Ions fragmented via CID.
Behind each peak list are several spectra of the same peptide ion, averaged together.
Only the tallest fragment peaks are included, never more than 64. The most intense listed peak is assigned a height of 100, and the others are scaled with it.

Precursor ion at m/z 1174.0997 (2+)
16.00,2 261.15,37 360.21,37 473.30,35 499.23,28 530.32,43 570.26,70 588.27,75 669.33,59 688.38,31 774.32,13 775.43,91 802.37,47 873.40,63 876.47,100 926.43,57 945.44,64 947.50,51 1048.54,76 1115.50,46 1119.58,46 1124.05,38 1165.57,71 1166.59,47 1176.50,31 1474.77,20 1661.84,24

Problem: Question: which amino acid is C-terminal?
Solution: K (lysine).

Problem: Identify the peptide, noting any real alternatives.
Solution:
1. TVGC[+57.0215]VAVDAAGNLATATSTGGLVNK [0.99]

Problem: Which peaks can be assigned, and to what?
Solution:
261.15  y2
473.30  y4
530.32  y5
688.38  y7
775.43  y8
876.47  y9
947.50  y10
1048.54  y11
1119.58  y12
1474.77  y16
588.27  b6
802.37  b8
873.40  b9
1115.50  b12
499.23  b5-H2O
570.26  b6-H2O
669.33  b7-H2O
926.43  b10-H2O
1165.57  precursor-NH3++

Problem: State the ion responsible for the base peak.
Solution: m/z 876.47, ion y9, the last 9 residues (TSTGGLVNK), charge 1+.